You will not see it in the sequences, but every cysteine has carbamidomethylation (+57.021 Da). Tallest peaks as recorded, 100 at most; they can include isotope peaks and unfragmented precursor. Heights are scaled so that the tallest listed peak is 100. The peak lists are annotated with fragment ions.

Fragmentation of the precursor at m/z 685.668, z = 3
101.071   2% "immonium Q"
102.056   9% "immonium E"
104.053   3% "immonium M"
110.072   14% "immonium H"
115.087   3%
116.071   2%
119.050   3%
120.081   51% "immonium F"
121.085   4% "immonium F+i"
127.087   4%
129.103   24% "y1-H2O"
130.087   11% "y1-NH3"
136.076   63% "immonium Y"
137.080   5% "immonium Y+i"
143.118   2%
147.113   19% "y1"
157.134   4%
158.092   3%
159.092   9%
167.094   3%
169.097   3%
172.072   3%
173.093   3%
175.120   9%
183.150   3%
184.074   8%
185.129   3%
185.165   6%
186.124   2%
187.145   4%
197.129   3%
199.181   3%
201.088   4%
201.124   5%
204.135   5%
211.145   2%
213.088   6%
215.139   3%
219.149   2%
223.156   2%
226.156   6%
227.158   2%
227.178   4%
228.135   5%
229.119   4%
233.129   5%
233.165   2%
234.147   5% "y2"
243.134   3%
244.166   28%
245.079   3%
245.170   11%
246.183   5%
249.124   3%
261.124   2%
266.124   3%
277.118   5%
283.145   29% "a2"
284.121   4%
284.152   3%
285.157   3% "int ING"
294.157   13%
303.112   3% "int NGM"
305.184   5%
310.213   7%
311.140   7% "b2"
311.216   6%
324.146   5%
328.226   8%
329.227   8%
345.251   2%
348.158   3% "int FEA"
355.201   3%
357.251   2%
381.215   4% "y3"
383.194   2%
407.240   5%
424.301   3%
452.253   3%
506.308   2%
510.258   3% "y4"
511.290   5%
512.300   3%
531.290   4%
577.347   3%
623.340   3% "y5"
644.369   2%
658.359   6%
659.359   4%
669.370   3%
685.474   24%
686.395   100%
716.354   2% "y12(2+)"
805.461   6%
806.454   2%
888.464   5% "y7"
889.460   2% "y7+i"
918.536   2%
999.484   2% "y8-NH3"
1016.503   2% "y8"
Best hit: YFEAINGMLQHQIEFSK (confidence 99%)
Modified residues: none
Theoretical neutral mass: 2053.9931 Da
Share of listed intensity explained: 38%
Bonds covered: 9 of 16
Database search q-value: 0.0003
Precursor neutral mass: 2053.982 Da
Residues the ladder does not order: Y1-F2, E3-I5, N6-L9, H11-Q12

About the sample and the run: The sample was sourced from Neurospora crassa. Sample details: strain: FGSC 2489; genotype: wild type; medium: Vogel's salts, pre-grown on 2% sucrose; treatment: D-xylose; dose: 2 mM; time: 2 minute. Proteins were subjected to digestion with trypsin. Source instrument: Q Exactive.